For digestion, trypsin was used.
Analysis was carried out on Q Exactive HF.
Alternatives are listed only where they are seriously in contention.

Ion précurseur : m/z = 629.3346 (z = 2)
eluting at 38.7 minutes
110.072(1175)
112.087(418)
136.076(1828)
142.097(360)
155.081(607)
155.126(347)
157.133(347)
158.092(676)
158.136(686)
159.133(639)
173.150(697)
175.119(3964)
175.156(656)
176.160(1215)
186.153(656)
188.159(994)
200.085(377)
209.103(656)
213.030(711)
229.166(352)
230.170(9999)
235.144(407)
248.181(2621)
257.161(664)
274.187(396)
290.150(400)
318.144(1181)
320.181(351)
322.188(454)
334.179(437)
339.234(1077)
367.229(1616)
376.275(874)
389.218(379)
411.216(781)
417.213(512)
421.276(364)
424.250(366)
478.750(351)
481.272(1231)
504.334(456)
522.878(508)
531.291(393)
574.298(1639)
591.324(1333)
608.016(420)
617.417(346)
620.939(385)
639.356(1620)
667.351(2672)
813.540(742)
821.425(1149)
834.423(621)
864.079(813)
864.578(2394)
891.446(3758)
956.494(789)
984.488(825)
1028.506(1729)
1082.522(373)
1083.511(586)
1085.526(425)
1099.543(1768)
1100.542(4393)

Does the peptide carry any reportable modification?
Yes, it is modified: a TMT 6/10/11-plex tag on the N-terminus.

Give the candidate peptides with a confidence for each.
(tmt)-HGGWPGYVR
Confidence in the match: 99%
Competing matches: -

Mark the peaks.
110.072 is H immonium, 112.087 is R-NH3 immonium, 136.076 is Y immonium, 158.092 is y1-NH3+, 175.119 is y1+, 230.170 is intact tag, 257.161 is y2-NH3+, 274.187 is y2+, 318.144 is int. PGY, 334.179 is b4++, 339.234 is a1+, 367.229 is b1+, 411.216 is b6++, 417.213 is int. PGYV, 424.250 is b2+, 481.272 is b3+, 574.298 is y5-NH3+, 591.324 is y5+, 639.356 is a4+, 667.351 is b4+, 821.425 is b6+, 834.423 is y7+, 891.446 is y8+, 956.494 is a7+, 984.488 is b7+

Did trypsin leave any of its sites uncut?
No missed cleavages.

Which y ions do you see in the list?
y1, y2, y5, y7 and y8.

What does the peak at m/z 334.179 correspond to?
The peak at m/z 334.179 comes from b4++, that is, the first 4 residues (HGGW), charge 2+.

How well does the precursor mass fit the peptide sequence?
theoretical_mz=629.3381; error=-5.6 ppm.